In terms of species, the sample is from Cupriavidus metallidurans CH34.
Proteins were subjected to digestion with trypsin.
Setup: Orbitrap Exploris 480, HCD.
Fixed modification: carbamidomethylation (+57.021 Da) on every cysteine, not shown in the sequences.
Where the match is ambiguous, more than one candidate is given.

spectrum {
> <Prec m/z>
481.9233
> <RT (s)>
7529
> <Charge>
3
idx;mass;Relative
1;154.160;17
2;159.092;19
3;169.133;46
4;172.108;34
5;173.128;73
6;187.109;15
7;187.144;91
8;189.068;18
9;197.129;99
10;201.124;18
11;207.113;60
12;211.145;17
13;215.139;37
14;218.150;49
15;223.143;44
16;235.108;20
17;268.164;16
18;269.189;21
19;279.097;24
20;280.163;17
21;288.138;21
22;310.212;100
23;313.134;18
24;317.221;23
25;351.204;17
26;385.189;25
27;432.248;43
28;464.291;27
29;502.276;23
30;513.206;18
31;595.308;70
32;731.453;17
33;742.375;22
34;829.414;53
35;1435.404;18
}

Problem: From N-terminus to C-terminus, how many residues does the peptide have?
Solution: Length: 13 residues.

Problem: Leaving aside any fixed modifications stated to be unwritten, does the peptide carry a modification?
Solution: No, none.

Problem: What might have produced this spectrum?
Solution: TLMGVISFYDVAK (99%)

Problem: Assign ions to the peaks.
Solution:
y2 +AK: 218.150
y3 +V: 317.221
y4 +D: 432.248
y5 +Y: 595.308
y6 +F: 742.375
y7 +S: 829.414
b2 +TL: 215.139
b5 +MGV: 502.276
y2-NH3: 201.124
b2-H2O: 197.129
b4-H2O: 385.189
a2: 187.144
internal SF-CO: 207.113
internal SF: 235.108
internal YD: 279.097
internal MGV: 288.138

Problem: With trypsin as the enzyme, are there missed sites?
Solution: No missed sites.

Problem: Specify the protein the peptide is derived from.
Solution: CBS domain-containing protein (Rmet_1135, Q1LPA5), residues 110 to 122.

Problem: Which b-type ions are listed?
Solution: b2 and b5.

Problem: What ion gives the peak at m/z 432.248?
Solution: m/z 432.248: y4, the last 4 residues (DVAK), charge 1+.